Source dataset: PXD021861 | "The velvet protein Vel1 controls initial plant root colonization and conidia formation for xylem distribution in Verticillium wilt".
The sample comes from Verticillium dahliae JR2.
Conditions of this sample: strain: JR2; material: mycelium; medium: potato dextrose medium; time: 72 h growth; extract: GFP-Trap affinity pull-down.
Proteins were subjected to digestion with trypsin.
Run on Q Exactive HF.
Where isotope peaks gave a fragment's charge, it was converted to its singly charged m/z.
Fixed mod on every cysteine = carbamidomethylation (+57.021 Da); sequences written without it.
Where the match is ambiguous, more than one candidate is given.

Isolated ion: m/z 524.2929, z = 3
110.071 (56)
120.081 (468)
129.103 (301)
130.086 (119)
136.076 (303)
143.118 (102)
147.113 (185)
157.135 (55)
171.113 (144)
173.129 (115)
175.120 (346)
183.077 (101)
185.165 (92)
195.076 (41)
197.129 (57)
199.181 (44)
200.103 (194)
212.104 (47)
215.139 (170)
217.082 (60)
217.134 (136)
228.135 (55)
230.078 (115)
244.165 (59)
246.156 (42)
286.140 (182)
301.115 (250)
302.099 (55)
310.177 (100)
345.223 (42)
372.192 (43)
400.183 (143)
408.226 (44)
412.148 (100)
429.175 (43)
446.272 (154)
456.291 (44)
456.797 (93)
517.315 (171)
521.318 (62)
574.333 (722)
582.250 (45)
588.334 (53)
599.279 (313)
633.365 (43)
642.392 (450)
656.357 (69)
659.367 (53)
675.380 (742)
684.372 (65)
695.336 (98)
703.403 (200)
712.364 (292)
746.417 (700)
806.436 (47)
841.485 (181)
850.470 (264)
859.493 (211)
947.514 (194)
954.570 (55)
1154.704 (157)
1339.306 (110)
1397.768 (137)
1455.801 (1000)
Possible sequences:
#1 AQNDAVIIATGATVAR (highly likely)
Monoisotopic mass: 1569.8475 Da; Intensity explained: 50%; Bonds covered: 12 of 15; Precursor neutral mass: 1569.857 Da; Residues the ladder does not order: A1-Q2, N3-D4, A5-V6
Peak labels:
110.071 (56) ?
120.081 (468) ?
129.103 (301) ?
130.086 (119) ?
136.076 (303) ?
143.118 (102) int AV-CO
147.113 (185) ?
157.135 (55) ?
171.113 (144) int AV
173.129 (115) ?
175.120 (346) y1+
183.077 (101) b2-NH3+
185.165 (92) ?
195.076 (41) ?
197.129 (57) ?
199.181 (44) ?
200.103 (194) b2+
212.104 (47) ?
215.139 (170) ?
217.082 (60) ?
217.134 (136) ?
228.135 (55) ?
230.078 (115) int ND
244.165 (59) ?
246.156 (42) y2+
286.140 (182) int DAV
301.115 (250) int NDA
302.099 (55) ?
310.177 (100) ?
345.223 (42) y3+
372.192 (43) ?
400.183 (143) int NDAV
408.226 (44) ?
412.148 (100) b4-NH3+
429.175 (43) b4+
446.272 (154) y4+
456.291 (44) ?
456.797 (93) ?
517.315 (171) y5+
521.318 (62) ?
574.333 (722) y6+
582.250 (45) b6-NH3+
588.334 (53) ?
599.279 (313) b6+
633.365 (43) ?
642.392 (450) ?
656.357 (69) ?
659.367 (53) ?
675.380 (742) y7+
684.372 (65) a7+
695.336 (98) b7-NH3+
703.403 (200) ?
712.364 (292) b7+
746.417 (700) y8+
806.436 (47) ?
841.485 (181) y9-H2O+
850.470 (264) ?
859.493 (211) y9+
947.514 (194) ?
954.570 (55) y10-H2O+
1154.704 (157) ?
1339.306 (110) ?
1397.768 (137) ?
1455.801 (1000) ?